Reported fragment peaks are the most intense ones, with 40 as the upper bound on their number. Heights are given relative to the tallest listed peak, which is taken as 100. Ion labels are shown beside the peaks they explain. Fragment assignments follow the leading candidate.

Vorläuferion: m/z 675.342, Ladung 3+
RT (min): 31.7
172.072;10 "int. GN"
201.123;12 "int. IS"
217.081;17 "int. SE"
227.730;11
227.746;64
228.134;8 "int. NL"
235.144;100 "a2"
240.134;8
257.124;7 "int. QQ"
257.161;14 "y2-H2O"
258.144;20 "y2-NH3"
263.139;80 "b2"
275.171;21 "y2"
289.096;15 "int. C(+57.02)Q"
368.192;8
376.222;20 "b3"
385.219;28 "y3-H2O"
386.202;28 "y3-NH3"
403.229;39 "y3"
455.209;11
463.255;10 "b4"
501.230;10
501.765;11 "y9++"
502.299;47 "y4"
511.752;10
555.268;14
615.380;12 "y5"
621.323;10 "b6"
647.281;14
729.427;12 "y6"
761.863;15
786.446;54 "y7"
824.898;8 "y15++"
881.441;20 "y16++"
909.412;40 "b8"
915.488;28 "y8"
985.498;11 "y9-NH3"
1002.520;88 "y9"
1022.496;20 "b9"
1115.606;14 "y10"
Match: YVISGTC(+57.02)QISEGNLVQQK (0.99)
Modified residues: carbamidomethylation on C7
Share of listed intensity explained: 83%
Cleavages seen: 13 of 17

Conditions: Protein digestion was performed with trypsin. The method of fragmentation was HCD.